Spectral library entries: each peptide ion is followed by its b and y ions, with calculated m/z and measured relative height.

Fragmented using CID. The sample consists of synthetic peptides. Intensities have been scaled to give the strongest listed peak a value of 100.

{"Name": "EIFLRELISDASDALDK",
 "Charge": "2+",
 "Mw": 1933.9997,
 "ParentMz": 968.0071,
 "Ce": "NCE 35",
 "masses": [375.2238,446.2609,561.2878,644.3508,648.3199,659.3875,687.8668,716.8676,719.3570,773.4096,780.8989,834.3840,837.4409,846.9438,894.9543,901.5142,903.4858,921.4160,1014.5983,1034.5000,1101.6302,1147.5841,1216.6572,1276.6267,1287.6943,1374.7263,1489.7533,1545.8119,1560.7904,1673.8745,1788.9014],
 "heights": [9,48,7,4,14,6,2,5,90,2,4,10,4,11,1,30,26,51,85,14,11,8,100,7,20,15,63,4,28,28,21],
 "annotation": ["y3","y4","y5","b11++","y6","b5","b12++","y13++","y7","y14++","b14++","y8","b15++","y15++","b16++","b7","y16++","y9","b8","y10","b9","y11","b10","y12","b11","b12","b13","y14","b14","b15","b16"]}

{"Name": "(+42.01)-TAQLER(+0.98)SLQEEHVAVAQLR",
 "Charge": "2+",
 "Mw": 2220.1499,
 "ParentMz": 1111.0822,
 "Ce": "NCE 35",
 "masses": [343.1612,456.2453,487.2987,576.3120,585.2878,586.3671,640.3413,657.4042,664.8201,740.3994,756.4727,818.9419,867.9365,893.5316,903.4550,940.0052,967.4843,1004.0345,1022.5742,1024.0264,1039.5531,1070.5476,1151.6167,1199.5902,1279.6753,1328.6328,1392.7594,1465.6918,1479.7914,1564.7601,1635.7972,1636.8766,1734.8657,1805.9028,1879.0032,1933.9614],
 "heights": [4,12,43,3,19,18,3,45,4,23,20,6,2,25,1,4,8,19,24,10,10,22,22,2,24,2,14,3,100,16,6,8,13,3,3,2],
 "annotation": ["b3","b4","y4","y10++","b5","y5","y11++","y6","b11++","y13++","y7","y14++","b15++","y8","b16++","y16++","b17++","y17++","y9","b18++","y18++","b9","y10","b10","y11","b11","y12","b12","y13","b13","b14","y14","b15","b16","y16","b17"]}

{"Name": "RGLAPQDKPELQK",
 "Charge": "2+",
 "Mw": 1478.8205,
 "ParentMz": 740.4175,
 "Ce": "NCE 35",
 "masses": [275.1714,312.1848,327.2139,371.7265,388.2554,398.2510,433.7458,482.2722,493.2693,495.3038,517.2980,546.7935,577.3142,603.3355,614.3508,623.3624,633.8563,662.3670,667.3647,857.4727,866.4843,963.5370,1082.5841,1092.5796,1153.6212,1205.6637,1266.7052,1323.7267,1333.7223],
 "heights": [4,1,10,5,24,53,2,3,1,5,8,3,1,18,100,30,5,7,55,5,87,3,16,39,3,39,1,6,3],
 "annotation": ["y2","b6++","b3","y6++","y3","b4","b8++","b9++","y8++","b5","y4","b10++","y10++","b11++","y5","b6","y11++","y12++","b12++","y7","b8","b9","y9","b10","y10","b11","y11","y12","b12"]}

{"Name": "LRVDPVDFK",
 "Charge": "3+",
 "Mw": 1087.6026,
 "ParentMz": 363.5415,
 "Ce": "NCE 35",
 "masses": [147.1128,185.1341,205.1077,242.6475,254.6419,270.1924,291.1739,294.1812,303.1683,340.7081,369.2609,398.2216,409.2082,410.2160,471.7558,484.2878,488.2665,508.2766,581.3406,605.3293],
 "heights": [20,2,3,55,3,10,26,32,47,65,2,29,100,24,9,26,7,13,37,21],
 "annotation": ["y1","b3++","y3++","b4++","y4++","b2","b5++","y2","y5++","b6++","b3","b7++","y3","y7++","b8++","b4","y8++","y4","b5","y5"]}

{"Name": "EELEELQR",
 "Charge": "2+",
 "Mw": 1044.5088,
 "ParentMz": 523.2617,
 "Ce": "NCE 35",
 "masses": [175.1190,259.0925,273.1557,303.1775,337.6770,372.1765,394.2191,416.2616,458.7404,501.2191,545.3042,630.2617,674.3468,743.3458,787.4308,871.4044,916.4734],
 "heights": [21,18,2,58,4,17,42,54,15,62,100,8,47,6,23,7,4],
 "annotation": ["y1","b2","y4++","y2","y5++","b3","y6++","y3","y7++","b4","y4","b5","y5","b6","y6","b7","y7"]}

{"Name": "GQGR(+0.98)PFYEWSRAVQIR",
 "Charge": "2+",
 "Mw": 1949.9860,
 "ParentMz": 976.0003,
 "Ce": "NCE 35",
 "masses": [400.1939,416.2616,497.2467,508.2934,515.3300,586.3671,644.3151,683.3204,718.8389,727.8806,742.4683,768.3731,776.4070,807.3784,829.5002,832.4024,854.9495,883.4603,888.9445,947.4896,1015.5796,1122.5004,1144.6222,1307.6855,1365.6334,1436.6705,1454.7539,1535.7390,1551.8066,1663.7976,1776.8816],
 "heights": [2,9,1,2,6,27,3,1,2,4,3,11,100,3,16,5,7,16,8,17,52,2,5,4,4,7,5,40,9,7,27],
 "annotation": ["b4","y3","b5","y8++","y4","y5","b6","b11++","b12++","y11++","y6","b13++","y12++","b7","y7","b14++","y13++","y14++","b15++","y15++","y8","b9","y9","y10","b11","b12","y11","b13","y12","b14","b15"]}

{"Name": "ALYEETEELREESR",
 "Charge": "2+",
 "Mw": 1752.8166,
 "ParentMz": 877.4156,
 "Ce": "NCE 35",
 "masses": [262.1510,348.1918,391.1936,459.7356,477.2344,520.2361,524.2569,574.7808,606.2770,617.8011,639.3021,676.3373,703.8234,707.3246,746.8438,785.3550,789.4213,790.3597,836.3672,841.8970,918.4639,965.4099,1047.5065,1078.4939,1148.5542,1234.5950,1277.5968,1363.6376,1406.6394,1492.6802,1579.7123],
 "heights": [34,3,12,8,3,18,1,31,3,2,31,2,7,4,4,14,28,6,9,7,15,6,3,2,5,11,1,24,2,100,14],
 "annotation": ["y2","b3","y3","y7++","b4","y4","y8++","y9++","b5","b10++","y10++","y5","y11++","b6","b12++","y12++","y6","b13++","b7","y13++","y7","b8","y8","b9","y9","b10","y10","b11","y11","b12","b13"]}

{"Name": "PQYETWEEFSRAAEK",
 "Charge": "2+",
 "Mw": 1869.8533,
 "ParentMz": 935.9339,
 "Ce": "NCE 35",
 "masses": [276.1554,347.1925,389.1819,418.2296,518.2245,533.7618,574.3307,619.2722,626.8015,661.3628,677.3253,727.3228,741.8466,762.8413,798.3599,805.3515,808.4312,823.3783,862.8812,887.4076,1063.4368,1066.5164,1210.5051,1252.5957,1297.5371,1353.6433,1453.6383,1482.6859,1524.6754,1595.7125,1645.7493,1724.7551,1773.8079],
 "heights": [2,8,24,32,58,8,28,12,5,35,3,55,6,30,29,20,85,95,87,49,24,93,18,100,6,85,38,40,22,39,54,15,3],
 "annotation": ["y2","y3","b3","y4","b4","y9++","y5","b5","y10++","y6","y11++","b11++","y12++","b12++","b13++","b6","y7","y13++","b14++","y14++","b8","y9","b9","y10","b10","y11","b11","y12","b12","b13","y13","b14","y14"]}

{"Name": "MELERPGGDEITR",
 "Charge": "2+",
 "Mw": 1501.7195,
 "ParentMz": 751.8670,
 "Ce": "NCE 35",
 "masses": [261.0904,276.1666,374.1744,389.2507,422.7116,493.2240,500.7621,503.2170,518.2933,557.7453,565.2834,614.2874,621.8255,633.3203,659.3181,664.8112,686.3468,690.3417,747.3632,813.3923,844.4159,870.4138,985.4407,1000.5170,1114.4834,1129.5596,1227.5674,1328.6151],
 "heights": [7,2,4,21,3,1,41,2,93,1,2,3,100,3,30,2,2,5,2,2,77,2,96,1,21,1,10,9],
 "annotation": ["b2","y2","b3","y3","y8++","b9++","y9++","b4","y4","b10++","y10++","b11++","y11++","y5","b5","b12++","y12++","y6","y7","b7","y8","b8","b9","y9","b10","y10","b11","b12"]}

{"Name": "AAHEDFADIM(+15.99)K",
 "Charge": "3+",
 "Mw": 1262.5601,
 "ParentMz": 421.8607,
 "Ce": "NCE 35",
 "masses": [147.1128,261.6332,262.6086,280.1404,294.1482,297.1518,336.1428,370.6860,371.6614,407.2323,409.1830,429.1748,485.7169,522.2592,524.2100,559.2346,561.2502,593.2963,596.7688,671.2784,740.3647,742.3155,857.3424],
 "heights": [1,11,3,3,8,21,20,6,59,22,1,3,2,100,10,6,2,32,1,32,1,8,2],
 "annotation": ["y1","y4++","b5++","b3","y2","y5++","b6++","y6++","b7++","y3","b4","b8++","b9++","y4","b5","b10++","y9++","y5","y10++","b6","y6","b7","b8"]}

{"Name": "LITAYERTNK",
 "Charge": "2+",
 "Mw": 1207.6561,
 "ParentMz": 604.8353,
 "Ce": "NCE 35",
 "masses": [227.1754,261.1557,328.2231,362.2034,399.2602,405.7089,441.2274,474.7611,491.7513,518.3045,531.7825,548.2933,562.3235,647.3471,691.3661,810.4105,847.4672,881.4476,948.5149,982.4952,1062.5579],
 "heights": [11,3,8,3,4,4,5,3,100,15,5,16,7,15,6,34,4,20,7,69,13],
 "annotation": ["b2","y2","b3","y3","b4","y6++","y7++","b8++","y8++","y4","b9++","y9++","b5","y5","b6","y6","b7","y7","b8","y8","b9"]}

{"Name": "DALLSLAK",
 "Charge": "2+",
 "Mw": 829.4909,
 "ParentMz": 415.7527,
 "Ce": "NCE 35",
 "masses": [147.1128,187.0713,218.1499,300.1554,322.7207,331.2340,358.2393,500.2715,531.3501,613.3555,644.4341,684.3926],
 "heights": [4,35,7,61,12,5,5,3,100,3,91,5],
 "annotation": ["y1","b2","y2","b3","y6++","y3","y7++","b5","y5","b6","y6","b7"]}

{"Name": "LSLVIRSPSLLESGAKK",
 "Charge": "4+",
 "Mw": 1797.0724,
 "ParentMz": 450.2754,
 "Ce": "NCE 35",
 "masses": [201.1234,245.6528,366.7162,403.2664,424.9138,462.6086,490.2984,495.6313,515.3006,533.8346,558.8166,562.3367,619.3409,693.4092,742.9434],
 "heights": [6,2,1,1,2,10,4,23,1,100,1,71,2,2,2],
 "annotation": ["b2","y5++","y7++","y4","y12+++","y13+++","y5","y14+++","y10++","b10++","y11++","y16+++","y6","y13++","y14++"]}